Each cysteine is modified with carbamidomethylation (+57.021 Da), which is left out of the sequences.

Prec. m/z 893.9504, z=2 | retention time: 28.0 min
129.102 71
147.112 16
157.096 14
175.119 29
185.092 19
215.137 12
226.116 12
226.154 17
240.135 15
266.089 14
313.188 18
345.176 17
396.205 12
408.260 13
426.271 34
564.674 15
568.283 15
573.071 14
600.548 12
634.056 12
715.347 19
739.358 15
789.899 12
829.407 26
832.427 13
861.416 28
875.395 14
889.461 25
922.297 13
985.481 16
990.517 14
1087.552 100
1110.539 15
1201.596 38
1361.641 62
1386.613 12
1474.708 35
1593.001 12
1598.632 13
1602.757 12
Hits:
#1 SPKLCNPTGPTVSCLR [very high, 99%]
Modifications: only the fixed ones
Mass error: -0.2 ppm
Intensity explained: 51%
Stretches of unproven order: S1-P2, P10-L15
Assignments:
157.096	a2
175.119	y1
185.092	b2
226.154	PK internal
313.188	b3
408.260	b4-H2O
426.271	b4
568.283	b5-H2O
832.427	y7
889.461	y8
990.517	y9
1087.552	y10
1201.596	y11
1361.641	y12
1474.708	y13

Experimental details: Experimental condition: run type: standard. Frag. method: HCD. No biological sample was used; the peptides were synthesised.